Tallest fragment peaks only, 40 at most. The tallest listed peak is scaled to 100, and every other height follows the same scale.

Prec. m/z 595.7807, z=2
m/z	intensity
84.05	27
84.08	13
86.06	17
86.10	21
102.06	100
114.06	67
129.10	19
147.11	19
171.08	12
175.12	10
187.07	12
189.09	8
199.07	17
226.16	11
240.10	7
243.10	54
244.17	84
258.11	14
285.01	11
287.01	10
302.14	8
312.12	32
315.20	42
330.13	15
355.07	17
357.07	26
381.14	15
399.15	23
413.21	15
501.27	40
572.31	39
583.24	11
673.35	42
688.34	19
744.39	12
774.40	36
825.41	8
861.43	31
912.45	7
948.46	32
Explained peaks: 147.11 -> y1+, 244.17 -> y2+, 315.20 -> y3+, 501.27 -> y5+, 572.31 -> y6+, 673.35 -> y7+, 774.40 -> y8+, 861.43 -> y9+, 948.46 -> y10+, 114.06 -> b1+, 243.10 -> b2+, 330.13 -> b3+, 129.10 -> y1-H2O+, 226.16 -> y2-H2O+, 312.12 -> b3-H2O+, 399.15 -> b4-H2O+, 86.06 -> a1+, 302.14 -> a3+, 171.08 -> ST-H2O internal, 187.07 -> GE internal, 189.09 -> ST internal, 240.10 -> AGE-H2O internal, 258.11 -> AGE internal, 84.05 -> immonium E-H2O, 84.08 -> immonium K-NH3, 102.06 -> immonium E
Likeliest peptide: [+42.0106]-AESSTTAGEAPK
Confidence: 99%
Modifications: acetylation on the N-terminus; Monoisotopic mass: 1189.5463 Da; Precursor error: +0.5 ppm; Backbone bonds with an ion: 10 of 11; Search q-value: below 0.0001; Order not fixed by the main ion series: G8-E9

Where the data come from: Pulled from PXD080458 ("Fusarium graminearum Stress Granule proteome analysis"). Sample organism: Fusarium graminearum. Conditions of this sample: extract: stress granule-enriched fraction. The proteins were cleaved with trypsin. The experiment used Q Exactive as its mass spectrometer.